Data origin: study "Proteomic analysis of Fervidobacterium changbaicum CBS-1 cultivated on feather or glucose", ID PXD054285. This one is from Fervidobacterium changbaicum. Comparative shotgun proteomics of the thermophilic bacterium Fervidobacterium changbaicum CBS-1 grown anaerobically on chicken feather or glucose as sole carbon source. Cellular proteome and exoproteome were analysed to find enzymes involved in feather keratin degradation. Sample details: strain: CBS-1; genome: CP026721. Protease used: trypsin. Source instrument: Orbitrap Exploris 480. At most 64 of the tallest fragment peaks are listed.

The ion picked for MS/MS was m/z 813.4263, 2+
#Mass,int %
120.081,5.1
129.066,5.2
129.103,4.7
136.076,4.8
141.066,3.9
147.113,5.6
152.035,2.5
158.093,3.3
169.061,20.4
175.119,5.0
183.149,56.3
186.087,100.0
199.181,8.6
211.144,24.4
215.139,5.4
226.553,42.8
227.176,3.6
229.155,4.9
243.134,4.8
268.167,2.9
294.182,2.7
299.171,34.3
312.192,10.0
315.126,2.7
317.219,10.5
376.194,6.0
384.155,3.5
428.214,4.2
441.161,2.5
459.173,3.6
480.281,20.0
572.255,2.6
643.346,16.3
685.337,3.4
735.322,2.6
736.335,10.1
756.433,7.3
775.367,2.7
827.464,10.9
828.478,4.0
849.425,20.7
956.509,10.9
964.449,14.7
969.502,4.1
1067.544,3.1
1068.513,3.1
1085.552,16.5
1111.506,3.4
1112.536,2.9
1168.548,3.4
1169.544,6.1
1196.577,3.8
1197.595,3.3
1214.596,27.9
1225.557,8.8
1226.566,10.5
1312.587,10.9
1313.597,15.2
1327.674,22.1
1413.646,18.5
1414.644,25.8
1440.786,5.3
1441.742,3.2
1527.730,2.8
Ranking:
1. GQIIEEEALYYGLK: 0.99
Modified residues: none
Calculated monoisotopic mass: 1624.8348 Da
Precursor error: +2.0 ppm
Bonds covered: 11 of 13
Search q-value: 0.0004
Species: Fervidobacterium changbaicum
Measured neutral mass: 1624.838 Da
Stretches of unproven order: G1-Q2, G12-L13
Matched peaks: 147.113 is y1, 317.219 is y3, 480.281 is y4, 643.346 is y5, 756.433 is y6, 827.464 is y7, 956.509 is y8, 1085.552 is y9, 1214.596 is y10, 1327.674 is y11, 186.087 is b2, 299.171 is b3, 129.103 is y1-H2O, 1067.544 is y9-H2O, 1196.577 is y10-H2O, 169.061 is b2-NH3, 158.093 is a2, 199.181 is II-CO internal, 215.139 is IE-CO internal, 227.176 is II internal, 243.134 is IE internal, 384.155 is YYG internal, 459.173 is EEEA internal, 136.076 is Y immonium